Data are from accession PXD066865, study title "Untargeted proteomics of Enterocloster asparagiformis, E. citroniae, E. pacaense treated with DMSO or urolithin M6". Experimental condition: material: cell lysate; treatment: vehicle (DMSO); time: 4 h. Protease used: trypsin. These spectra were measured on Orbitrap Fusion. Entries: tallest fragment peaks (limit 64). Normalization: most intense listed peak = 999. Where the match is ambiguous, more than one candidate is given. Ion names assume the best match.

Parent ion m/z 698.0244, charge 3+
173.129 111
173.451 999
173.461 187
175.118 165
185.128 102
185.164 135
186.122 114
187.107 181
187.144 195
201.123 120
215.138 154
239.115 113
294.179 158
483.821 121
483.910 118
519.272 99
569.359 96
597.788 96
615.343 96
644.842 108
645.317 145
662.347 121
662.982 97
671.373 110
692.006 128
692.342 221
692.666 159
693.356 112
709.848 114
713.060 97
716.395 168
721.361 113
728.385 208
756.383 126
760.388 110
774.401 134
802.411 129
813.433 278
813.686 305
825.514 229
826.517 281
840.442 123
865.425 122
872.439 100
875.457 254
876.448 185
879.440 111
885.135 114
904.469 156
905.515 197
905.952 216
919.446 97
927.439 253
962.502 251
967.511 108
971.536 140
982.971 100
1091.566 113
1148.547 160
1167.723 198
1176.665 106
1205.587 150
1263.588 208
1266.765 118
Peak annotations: 294.179 (y2), 728.385 (y5), 875.457 (y6), 962.502 (y7), 1148.547 (y9), 1263.588 (y10), 967.511 (y16^2), 615.343 (b6), 716.395 (b7), 692.006 (parent-18^3), 692.342 (parent-17^3)
Match: TGKQTVTIDGESFTFK(cm)FK [favoured]